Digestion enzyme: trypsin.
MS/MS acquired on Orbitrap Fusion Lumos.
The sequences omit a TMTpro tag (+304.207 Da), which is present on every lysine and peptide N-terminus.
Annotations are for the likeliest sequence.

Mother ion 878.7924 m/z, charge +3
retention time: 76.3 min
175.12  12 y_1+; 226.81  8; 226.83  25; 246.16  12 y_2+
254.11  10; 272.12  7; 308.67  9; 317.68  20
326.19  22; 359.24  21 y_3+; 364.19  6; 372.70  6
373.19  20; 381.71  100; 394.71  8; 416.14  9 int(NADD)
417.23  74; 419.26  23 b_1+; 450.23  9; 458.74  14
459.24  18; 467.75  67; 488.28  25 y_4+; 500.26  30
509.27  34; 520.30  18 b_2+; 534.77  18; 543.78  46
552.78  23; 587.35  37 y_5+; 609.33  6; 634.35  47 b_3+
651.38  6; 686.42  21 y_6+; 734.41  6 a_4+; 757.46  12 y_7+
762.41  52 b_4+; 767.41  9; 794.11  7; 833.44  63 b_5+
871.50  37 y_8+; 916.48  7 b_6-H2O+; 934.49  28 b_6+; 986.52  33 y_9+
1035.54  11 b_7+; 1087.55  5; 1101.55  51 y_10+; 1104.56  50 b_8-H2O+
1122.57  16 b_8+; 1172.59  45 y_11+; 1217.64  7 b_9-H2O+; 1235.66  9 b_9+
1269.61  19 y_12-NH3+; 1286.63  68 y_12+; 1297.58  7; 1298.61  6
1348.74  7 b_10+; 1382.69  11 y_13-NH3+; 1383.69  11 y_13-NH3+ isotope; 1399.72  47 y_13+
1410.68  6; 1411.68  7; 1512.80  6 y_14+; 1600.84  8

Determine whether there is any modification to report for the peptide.
No modifications to list.

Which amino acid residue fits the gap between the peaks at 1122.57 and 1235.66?
The difference is 113.09, which corresponds to leucine or isoleucine (L/I), residue mass 113.08.

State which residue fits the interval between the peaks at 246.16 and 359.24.
For a gap of 113.08, the match is leucine or isoleucine (L/I), with residue mass 113.08.

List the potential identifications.
1) NTNQATTSILNADDNAVVELAR: 99%